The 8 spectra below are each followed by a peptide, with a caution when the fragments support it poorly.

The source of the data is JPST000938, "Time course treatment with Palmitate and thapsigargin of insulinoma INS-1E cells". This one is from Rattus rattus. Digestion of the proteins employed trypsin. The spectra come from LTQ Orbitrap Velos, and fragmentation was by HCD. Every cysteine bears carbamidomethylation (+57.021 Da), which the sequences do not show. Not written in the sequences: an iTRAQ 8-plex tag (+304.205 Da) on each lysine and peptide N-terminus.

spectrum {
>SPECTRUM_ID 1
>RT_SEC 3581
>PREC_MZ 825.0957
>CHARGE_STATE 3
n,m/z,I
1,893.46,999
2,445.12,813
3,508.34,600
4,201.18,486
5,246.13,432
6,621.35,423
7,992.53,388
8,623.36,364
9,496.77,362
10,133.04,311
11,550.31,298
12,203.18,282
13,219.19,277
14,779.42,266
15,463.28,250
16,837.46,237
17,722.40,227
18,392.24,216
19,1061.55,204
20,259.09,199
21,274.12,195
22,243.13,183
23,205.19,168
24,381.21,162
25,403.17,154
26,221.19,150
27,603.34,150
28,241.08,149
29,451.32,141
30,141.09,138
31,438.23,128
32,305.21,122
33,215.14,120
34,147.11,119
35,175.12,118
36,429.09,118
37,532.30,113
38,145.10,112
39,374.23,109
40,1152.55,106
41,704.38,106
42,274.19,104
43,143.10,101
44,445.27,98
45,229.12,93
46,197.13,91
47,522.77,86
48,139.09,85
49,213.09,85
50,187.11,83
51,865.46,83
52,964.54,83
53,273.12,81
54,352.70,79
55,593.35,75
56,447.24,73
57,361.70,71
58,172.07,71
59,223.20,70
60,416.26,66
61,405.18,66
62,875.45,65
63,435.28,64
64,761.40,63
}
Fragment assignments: 451.32 (y1+), 508.34 (y2+), 623.36 (y3+), 837.46 (y5+), 392.24 (b1+), 463.28 (b2+), 550.31 (b3+), 621.35 (b4+), 722.40 (b5+), 779.42 (b6+), 893.46 (b7+), 992.53 (b8+), 1152.55 (b9+), 445.27 (b2-H2O+), 532.30 (b3-H2O+), 603.34 (b4-H2O+), 704.38 (b5-H2O+), 761.40 (b6-H2O+), 875.45 (b7-H2O+), 435.28 (a2+), 593.35 (a4+), 865.46 (a7+), 964.54 (a8+), 172.07 (int GN), 215.14 (int IE-CO), 229.12 (int ID), 241.08 (int EE-H2O), 243.13 (int IE), 246.13 (int CI-CO), 259.09 (int EE), 273.12 (int TGN), 274.12 (int CI), 403.17 (int CIE), 133.04 (imm C(cam)), 305.21 (cleaved tag)
Top candidate: SASATGNVCIEEIDVDGK
Reliability: 0.99

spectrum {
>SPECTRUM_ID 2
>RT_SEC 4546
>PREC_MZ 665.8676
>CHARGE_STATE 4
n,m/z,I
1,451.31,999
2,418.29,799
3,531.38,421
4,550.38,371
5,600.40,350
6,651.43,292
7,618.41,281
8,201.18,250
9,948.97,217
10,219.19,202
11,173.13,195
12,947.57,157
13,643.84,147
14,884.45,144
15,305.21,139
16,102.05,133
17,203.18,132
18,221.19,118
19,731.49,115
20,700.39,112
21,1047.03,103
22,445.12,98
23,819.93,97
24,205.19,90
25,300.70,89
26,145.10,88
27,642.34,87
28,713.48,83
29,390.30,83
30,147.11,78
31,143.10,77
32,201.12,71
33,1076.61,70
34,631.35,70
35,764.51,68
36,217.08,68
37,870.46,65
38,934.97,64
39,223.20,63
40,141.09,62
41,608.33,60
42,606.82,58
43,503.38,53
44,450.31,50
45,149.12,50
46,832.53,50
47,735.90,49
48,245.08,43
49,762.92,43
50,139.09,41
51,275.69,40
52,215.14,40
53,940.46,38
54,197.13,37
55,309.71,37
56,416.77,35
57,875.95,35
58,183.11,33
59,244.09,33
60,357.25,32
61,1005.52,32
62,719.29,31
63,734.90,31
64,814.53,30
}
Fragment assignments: 451.31 (y1+), 550.38 (y2+), 275.69 (y2++), 651.43 (y3+), 764.51 (y4+), 608.33 (y8++), 643.84 (y9++), 700.39 (y10++), 735.90 (y11++), 418.29 (b1+), 531.38 (b2+), 618.41 (b3+), 731.49 (b4+), 832.53 (b5+), 947.57 (b6+), 1076.61 (b7+), 600.40 (b3-H2O+), 713.48 (b4-H2O+), 814.53 (b5-H2O+), 390.30 (a1+), 503.38 (a2+), 173.13 (int IS-CO), 183.11 (int IS-H2O), 197.13 (int LT-H2O), 201.12 (int IS), 215.14 (int LT), 217.08 (int TD), 244.09 (int EN), 245.08 (int DE), 102.05 (imm E), 305.21 (cleaved tag)
Top candidate: LISLTDENALAGNEELTVK + a sodium ion in place of a proton (+21.982 Da) (site open)
Reliability: 0.90

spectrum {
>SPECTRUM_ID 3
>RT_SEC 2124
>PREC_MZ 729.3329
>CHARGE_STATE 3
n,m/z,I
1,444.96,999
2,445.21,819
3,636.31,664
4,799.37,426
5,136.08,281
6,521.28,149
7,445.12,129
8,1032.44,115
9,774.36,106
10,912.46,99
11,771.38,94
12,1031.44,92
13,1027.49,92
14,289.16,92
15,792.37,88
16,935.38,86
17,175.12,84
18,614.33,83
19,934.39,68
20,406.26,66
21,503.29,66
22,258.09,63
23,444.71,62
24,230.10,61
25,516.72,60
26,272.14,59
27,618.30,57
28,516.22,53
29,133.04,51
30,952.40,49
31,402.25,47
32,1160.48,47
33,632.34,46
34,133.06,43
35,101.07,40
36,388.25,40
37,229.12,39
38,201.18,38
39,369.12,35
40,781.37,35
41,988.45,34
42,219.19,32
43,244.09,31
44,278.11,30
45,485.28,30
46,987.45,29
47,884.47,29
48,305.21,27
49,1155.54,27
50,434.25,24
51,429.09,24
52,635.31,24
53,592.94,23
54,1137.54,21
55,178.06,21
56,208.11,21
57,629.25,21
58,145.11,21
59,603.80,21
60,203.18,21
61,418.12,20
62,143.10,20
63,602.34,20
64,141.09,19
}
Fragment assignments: none made
Top candidate: unassigned

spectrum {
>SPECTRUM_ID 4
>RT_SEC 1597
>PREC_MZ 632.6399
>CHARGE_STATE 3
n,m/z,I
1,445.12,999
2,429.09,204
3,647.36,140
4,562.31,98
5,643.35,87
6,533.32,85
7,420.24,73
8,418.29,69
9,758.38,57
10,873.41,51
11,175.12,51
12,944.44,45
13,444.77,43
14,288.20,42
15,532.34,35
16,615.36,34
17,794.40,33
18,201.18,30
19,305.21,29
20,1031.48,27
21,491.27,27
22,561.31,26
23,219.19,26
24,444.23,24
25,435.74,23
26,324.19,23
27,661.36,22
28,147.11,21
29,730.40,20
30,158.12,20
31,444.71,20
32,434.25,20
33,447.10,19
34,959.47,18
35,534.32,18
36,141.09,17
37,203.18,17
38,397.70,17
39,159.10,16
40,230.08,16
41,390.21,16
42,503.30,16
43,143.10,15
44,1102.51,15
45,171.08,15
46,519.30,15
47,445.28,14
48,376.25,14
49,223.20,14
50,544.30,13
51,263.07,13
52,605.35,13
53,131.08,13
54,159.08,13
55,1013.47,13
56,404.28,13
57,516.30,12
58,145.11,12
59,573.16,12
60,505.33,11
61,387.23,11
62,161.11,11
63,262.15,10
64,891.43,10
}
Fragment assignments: 175.12 (y1+), 262.15 (y2+), 390.21 (y3+), 503.30 (y4+), 661.36 (y6+), 758.38 (y7+), 873.41 (y8+), 944.44 (y9+), 1031.48 (y10+), 1102.51 (y11+), 418.29 (b1+), 532.34 (b2+), 647.36 (b3+), 794.40 (b4+), 643.35 (y6-H2O+), 1013.47 (y10-H2O+), 730.40 (b4-CH4SO+), 305.21 (cleaved tag)
Top candidate: LNDM(+15.99)ASADD(-18.01)GTLQSR
Reliability: 0.55
Next best: LNDM(+15.99)ASADDGT(-18.01)LQSR - 0.30
Same sequence; the site is what is uncertain.

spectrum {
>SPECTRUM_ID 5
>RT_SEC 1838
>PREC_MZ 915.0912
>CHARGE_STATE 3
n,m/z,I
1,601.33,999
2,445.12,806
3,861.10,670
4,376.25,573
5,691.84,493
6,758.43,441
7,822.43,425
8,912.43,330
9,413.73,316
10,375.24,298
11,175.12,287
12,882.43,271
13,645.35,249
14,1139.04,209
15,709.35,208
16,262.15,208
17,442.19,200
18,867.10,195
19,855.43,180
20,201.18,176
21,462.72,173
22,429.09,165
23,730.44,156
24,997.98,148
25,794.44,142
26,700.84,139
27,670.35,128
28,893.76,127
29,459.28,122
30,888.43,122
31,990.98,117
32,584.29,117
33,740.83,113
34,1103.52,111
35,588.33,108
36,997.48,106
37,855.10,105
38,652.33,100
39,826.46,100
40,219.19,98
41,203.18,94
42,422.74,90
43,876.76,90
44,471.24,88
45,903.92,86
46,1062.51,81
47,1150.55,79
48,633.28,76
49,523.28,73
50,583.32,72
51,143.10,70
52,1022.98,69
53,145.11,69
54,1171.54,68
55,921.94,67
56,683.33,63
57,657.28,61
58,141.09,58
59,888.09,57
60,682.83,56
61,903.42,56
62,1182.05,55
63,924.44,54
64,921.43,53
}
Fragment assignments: 175.12 (y1+), 262.15 (y2+), 375.24 (y3+), 601.33 (y5+), 462.72 (y7++), 633.28 (y10++), 740.83 (y12++), 376.25 (b1+), 523.28 (b2+), 652.33 (b3+), 709.35 (b4+), 822.43 (b5+), 583.32 (y5-H2O+), 670.35 (y6-H3PO4+), 826.46 (y7-H3PO4+), 413.73 (y7-H3PO4++), 471.24 (y8-H3PO4++), 691.84 (y12-H3PO4++), 912.43 (y16-H3PO4++), 997.48 (y18-H3PO4++), 459.28 (b2-CH4SO+), 588.33 (b3-CH4SO+), 645.35 (b4-CH4SO+), 758.43 (b5-CH4SO+), 1022.98 (b16-H3PO4++), 794.44 (a5+), 882.43 (precursor-H3PO4+++), 893.76 (precursor-CH4SO+++), 442.19 (int PTQD), 657.28 (int PTQDSQ), 997.98 (y18-H3PO4++ M+1)
Top candidate: AM(+15.99)EGIPTQDSQPEDRS(+79.97)PELSR
Reliability: 0.99

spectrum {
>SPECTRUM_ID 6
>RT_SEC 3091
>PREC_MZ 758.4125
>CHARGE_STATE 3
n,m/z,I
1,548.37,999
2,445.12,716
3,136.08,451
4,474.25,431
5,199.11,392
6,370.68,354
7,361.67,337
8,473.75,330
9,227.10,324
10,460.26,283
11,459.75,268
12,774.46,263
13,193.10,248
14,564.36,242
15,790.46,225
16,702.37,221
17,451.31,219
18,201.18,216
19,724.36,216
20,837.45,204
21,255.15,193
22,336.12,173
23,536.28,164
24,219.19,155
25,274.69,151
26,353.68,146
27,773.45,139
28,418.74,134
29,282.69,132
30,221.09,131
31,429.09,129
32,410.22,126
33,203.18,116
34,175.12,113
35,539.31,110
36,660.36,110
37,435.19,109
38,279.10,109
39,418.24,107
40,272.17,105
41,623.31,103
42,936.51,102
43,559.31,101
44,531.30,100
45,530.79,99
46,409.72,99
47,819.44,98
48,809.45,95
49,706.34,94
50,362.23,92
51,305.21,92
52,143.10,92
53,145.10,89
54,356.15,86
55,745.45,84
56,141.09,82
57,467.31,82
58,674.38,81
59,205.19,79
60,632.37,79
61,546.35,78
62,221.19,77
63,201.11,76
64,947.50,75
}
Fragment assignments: 451.31 (y1+), 548.37 (y2+), 274.69 (y2++), 790.46 (y4+), 362.23 (b1+), 623.31 (b3+), 724.36 (b4+), 837.45 (b5+), 936.51 (b6+), 660.36 (y9-H2O++), 947.50 (y14-H2O++), 559.31 (b3-CH4SO+), 706.34 (b4-H2O+), 773.45 (b5-CH4SO+), 819.44 (b5-H2O+), 809.45 (a5+), 336.12 (int GYD), 435.19 (int VGYD), 136.08 (imm Y), 305.21 (cleaved tag)
Top candidate: GM(+15.99)NTLVGYDLVP(+15.99)EPK
Reliability: 0.45
Next best: GM(+15.99)NTLVGYDLVPEP(+15.99)K - 0.25
Same sequence; the site is what is uncertain.

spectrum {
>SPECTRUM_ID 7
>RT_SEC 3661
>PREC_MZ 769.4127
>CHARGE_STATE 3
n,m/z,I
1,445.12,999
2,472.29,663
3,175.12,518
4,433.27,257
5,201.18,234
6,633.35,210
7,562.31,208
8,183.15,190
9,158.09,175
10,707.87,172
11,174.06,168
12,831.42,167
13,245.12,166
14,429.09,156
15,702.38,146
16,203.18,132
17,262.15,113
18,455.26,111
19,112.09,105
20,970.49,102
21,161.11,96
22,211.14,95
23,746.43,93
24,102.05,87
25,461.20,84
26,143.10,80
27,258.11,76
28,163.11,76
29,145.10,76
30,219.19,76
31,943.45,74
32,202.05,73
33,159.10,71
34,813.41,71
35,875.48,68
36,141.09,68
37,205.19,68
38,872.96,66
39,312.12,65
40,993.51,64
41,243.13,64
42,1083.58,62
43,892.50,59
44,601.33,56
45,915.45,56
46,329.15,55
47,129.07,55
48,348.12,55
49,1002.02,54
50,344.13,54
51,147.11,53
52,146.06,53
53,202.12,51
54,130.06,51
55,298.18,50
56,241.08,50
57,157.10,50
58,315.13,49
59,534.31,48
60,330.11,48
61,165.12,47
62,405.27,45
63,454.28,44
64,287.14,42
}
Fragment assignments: 175.12 (y1+), 262.15 (y2+), 472.29 (y4+), 601.33 (y5+), 702.38 (y6+), 831.42 (y7+), 872.96 (y14++), 433.27 (b1+), 562.31 (b2+), 633.35 (b3+), 746.43 (b4+), 875.48 (b5+), 158.09 (y1-NH3+), 245.12 (y2-NH3+), 454.28 (y4-H2O+), 455.26 (y4-NH3+), 813.41 (y7-H2O+), 970.49 (y8-NH3+), 1083.58 (y9-NH3+), 707.87 (y11-NH3++), 405.27 (a1+), 534.31 (a2+), 183.15 (int PI-CO), 211.14 (int PI), 243.13 (int LE), 298.18 (int PIS), 330.11 (int EW(+31.99)-H2O), 348.12 (int EW(+31.99)), 461.20 (int LEW(+31.99)), 102.05 (imm E), 112.09 (imm R-NH3)
Top candidate: QEALEW(+31.99)LLRETEPISR
Reliability: 0.85

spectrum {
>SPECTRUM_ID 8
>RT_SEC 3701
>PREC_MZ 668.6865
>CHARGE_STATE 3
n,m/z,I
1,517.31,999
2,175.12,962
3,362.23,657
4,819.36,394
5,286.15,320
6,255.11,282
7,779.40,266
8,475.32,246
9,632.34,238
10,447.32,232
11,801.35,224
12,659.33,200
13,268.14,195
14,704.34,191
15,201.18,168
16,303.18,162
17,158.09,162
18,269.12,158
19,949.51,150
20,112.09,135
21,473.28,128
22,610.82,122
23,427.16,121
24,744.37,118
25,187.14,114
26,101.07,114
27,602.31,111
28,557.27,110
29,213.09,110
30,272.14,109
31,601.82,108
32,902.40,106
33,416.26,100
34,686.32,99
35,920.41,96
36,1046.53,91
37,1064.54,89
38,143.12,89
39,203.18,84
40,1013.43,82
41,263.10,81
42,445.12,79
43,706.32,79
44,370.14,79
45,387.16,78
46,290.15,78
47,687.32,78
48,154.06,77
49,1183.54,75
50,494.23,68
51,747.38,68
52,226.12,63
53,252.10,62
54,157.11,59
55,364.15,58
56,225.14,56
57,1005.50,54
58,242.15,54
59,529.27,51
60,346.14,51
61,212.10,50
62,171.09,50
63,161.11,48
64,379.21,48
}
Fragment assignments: none made
Top candidate: unknown